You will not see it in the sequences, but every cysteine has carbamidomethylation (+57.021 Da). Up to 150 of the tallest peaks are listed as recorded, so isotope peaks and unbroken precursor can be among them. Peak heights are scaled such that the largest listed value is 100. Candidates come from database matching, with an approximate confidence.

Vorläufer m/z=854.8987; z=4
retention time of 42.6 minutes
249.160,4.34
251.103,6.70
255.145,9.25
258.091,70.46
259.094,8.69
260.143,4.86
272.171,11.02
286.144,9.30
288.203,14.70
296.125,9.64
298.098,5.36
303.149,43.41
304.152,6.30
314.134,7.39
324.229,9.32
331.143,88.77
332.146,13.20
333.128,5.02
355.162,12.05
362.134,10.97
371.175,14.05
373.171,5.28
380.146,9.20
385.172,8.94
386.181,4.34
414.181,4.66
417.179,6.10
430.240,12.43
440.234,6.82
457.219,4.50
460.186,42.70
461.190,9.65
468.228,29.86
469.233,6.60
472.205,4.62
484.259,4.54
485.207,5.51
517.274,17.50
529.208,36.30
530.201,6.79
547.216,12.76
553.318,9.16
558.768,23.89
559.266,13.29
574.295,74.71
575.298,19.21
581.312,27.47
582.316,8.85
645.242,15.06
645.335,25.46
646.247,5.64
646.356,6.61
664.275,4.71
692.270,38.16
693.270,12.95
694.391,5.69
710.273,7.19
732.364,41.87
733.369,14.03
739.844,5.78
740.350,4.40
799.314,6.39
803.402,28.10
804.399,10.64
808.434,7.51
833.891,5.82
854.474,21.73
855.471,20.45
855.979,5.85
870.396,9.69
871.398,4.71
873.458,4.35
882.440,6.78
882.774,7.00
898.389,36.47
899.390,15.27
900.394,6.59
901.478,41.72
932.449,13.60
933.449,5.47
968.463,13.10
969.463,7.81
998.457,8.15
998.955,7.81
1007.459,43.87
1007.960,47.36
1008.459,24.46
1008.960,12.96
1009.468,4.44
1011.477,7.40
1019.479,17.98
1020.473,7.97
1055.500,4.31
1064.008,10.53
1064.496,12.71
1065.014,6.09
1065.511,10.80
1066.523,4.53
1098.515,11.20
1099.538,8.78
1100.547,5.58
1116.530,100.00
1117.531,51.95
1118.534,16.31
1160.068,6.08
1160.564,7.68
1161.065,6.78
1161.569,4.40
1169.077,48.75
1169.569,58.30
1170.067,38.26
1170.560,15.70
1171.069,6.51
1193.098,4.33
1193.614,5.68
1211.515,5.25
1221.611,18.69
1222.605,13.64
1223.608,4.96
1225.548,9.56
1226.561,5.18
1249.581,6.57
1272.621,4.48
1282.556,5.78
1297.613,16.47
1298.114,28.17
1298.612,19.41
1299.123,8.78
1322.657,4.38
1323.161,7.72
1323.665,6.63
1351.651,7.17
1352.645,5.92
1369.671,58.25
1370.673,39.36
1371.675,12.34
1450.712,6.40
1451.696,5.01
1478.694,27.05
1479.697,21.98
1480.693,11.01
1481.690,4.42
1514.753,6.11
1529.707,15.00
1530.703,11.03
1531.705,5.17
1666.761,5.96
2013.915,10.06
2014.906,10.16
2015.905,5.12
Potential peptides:
* (carb)-MGVESYLPCPLLPSYHCPGVPSEASAGSGTPR (85%)
Elemental formula: C147H226N40O48S3 | Calculated mass: 3415.5635 Da | Intensity explained: 75% | Backbone bonds with an ion: 22 of 31 | Measured neutral mass: 3415.566 Da
Explained peaks: 251.103 is internal SY; 255.145 is y2-NH3; 258.091 is internal PC; 259.094 is internal PC M+1; 272.171 is y2; 296.125 is internal PSE-H2O; 298.098 is internal HC; 303.149 is a3; 304.152 is a3 M+1; 314.134 is internal PSE; 324.229 is internal PLL; 331.143 is b3; 332.146 is b3 M+1; 362.134 is internal ESY-H2O; 371.175 is internal LPC; 373.171 is internal GVES; 380.146 is internal ESY; 385.172 is internal PSEA; 414.181 is internal CPGV; 430.240 is y4; 460.186 is b4; 461.190 is b4 M+1; 468.228 is internal LPCP; 469.233 is internal LPCP M+1; 472.205 is internal PSEAS; 484.259 is internal CPLL; 517.274 is y5; 529.208 is b5-H2O; 547.216 is b5; 558.768 is y12²⁺; 559.266 is y12²⁺ M+1; 574.295 is y6; 575.298 is y6 M+1; 581.312 is internal PCPLL; 582.316 is internal PCPLL M+1; 645.242 is internal PSYHC; 645.335 is y7; 646.247 is internal PSYHC M+1; 692.270 is b6-H2O; 693.270 is b6-H2O M+1; 710.273 is b6; 732.364 is y8; 733.369 is y8 M+1; 803.402 is y9; 804.399 is y9 M+1; 833.891 is y17²⁺; 932.449 is y10; 933.449 is y10 M+1; 998.457 is y20-H2O²⁺; 998.955 is y20-H2O²⁺ M+1; 1007.459 is y20²⁺; 1007.960 is y20²⁺ M+1; 1008.459 is y20²⁺ M+2; 1008.960 is y20²⁺ M+3; 1019.479 is y11; 1020.473 is y11 M+1; 1055.500 is y21-NH3²⁺; 1064.008 is y21²⁺; 1098.515 is y12-H2O; 1116.530 is y12; 1117.531 is y12 M+1; 1118.534 is y12 M+2; 1160.068 is y23-H2O²⁺; 1160.564 is y23-H2O²⁺ M+1; 1161.065 is y23-H2O²⁺ M+2; 1161.569 is y23-H2O²⁺ M+3; 1169.077 is y23²⁺; 1169.569 is y23²⁺ M+1; 1170.067 is y23²⁺ M+2; 1170.560 is y23²⁺ M+3; 1272.621 is y14; 1297.613 is y25²⁺; 1298.114 is y25²⁺ M+1; 1298.612 is y25²⁺ M+2; 1299.123 is y25²⁺ M+3; 1351.651 is y15-H2O; 1352.645 is y15-H2O M+1; 1369.671 is y15; 1370.673 is y15 M+1; 1371.675 is y15 M+2; 1529.707 is y16; 1530.703 is y16 M+1; 1531.705 is y16 M+2; 1666.761 is y17; 2013.915 is y20; 2014.906 is y20 M+1; 2015.905 is y20 M+2

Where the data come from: Source species: Homo sapiens. Sample details: material: cell lysate GST pull-down; extract: GST affinity purification, tryptic peptides. The proteins underwent trypsin digestion. Instrument and fragmentation method: Q Exactive, HCD.